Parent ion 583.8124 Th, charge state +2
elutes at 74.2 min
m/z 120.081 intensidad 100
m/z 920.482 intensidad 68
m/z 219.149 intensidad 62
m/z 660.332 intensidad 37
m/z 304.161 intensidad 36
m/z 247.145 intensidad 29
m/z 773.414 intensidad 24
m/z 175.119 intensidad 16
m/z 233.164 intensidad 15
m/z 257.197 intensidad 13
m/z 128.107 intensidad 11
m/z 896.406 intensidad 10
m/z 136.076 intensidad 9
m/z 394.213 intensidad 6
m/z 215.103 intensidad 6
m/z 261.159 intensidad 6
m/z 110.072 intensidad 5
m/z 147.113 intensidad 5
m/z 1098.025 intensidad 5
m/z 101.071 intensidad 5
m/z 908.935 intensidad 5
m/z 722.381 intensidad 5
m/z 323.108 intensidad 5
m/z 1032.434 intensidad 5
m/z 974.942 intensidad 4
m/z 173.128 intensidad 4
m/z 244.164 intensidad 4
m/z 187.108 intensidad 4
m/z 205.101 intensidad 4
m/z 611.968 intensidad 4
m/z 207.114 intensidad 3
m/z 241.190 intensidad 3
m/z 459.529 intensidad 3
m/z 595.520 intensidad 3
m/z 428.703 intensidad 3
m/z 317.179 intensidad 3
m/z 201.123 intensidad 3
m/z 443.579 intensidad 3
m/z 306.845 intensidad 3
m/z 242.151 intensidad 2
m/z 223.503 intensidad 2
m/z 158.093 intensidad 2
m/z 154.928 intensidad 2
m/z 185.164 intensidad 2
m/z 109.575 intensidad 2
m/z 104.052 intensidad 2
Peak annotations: 175.119 -> y1 +R, 304.161 -> y2 +E, 660.332 -> y5 +QID, 773.414 -> y6 +L, 920.482 -> y7 +F, 247.145 -> b2 +FV, 394.213 -> b3 +F, 158.093 -> y1-NH3, 219.149 -> a2, 233.164 -> FL-CO internal, 242.151 -> LQ internal, 261.159 -> FL internal, 101.071 -> imm. Q, 120.081 -> imm. F
ID: FVFLQIDER, 0.99
Monoisotopic mass: 1165.6132 Da; Mass error: -2.5 ppm; Share of listed intensity explained: 74%; Bonds covered: 5 of 8

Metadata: The analysed material came from Drosophila melanogaster. Sample details: strain: w1118; material: sperm from seminal vesicles; time: 7 days old; medium: cornmeal medium. Cleaved with trypsin. The instrument in this experiment was Q Exactive.